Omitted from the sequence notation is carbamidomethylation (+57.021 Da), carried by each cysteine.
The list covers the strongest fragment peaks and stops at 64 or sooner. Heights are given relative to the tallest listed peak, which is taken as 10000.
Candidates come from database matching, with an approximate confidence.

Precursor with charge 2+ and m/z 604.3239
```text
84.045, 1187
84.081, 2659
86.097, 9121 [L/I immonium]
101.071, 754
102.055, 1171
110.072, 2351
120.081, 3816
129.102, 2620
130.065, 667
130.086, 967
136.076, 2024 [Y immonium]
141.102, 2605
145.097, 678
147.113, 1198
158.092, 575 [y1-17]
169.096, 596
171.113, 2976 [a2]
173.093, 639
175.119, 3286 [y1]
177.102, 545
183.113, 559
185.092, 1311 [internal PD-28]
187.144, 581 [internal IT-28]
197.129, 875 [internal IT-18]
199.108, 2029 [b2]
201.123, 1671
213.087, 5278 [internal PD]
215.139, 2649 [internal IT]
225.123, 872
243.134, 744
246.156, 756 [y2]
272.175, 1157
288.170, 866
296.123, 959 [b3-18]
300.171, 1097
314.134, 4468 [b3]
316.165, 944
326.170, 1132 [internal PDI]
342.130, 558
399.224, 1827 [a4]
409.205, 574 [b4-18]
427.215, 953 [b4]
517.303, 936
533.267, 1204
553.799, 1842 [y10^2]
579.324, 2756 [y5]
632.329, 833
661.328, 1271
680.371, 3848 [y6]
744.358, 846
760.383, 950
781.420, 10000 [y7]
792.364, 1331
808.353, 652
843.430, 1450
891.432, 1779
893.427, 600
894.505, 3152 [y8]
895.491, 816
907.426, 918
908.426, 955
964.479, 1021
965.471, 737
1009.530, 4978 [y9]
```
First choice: TPDITTGYLAR (strong)
PTMs: none
Theoretical neutral mass: 1206.6245 Da
Precursor error: +7.3 ppm
Intensity explained: 59%
Bond coverage: 8 of 10
From protein: Dihydroxy-acid dehydratase (ilvD, E6MG97)
Measured neutral mass: 1206.633 Da

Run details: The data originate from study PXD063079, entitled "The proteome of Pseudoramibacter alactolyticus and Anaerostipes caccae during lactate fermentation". The study's record names Anaerostipes caccae and Pseudoramibacter alactolyticus. Recorded for this sample: material: cells; time: mid-exponential phase. Proteins were proteolysed with trypsin. How were the spectra acquired? On Q Exactive, using HCD.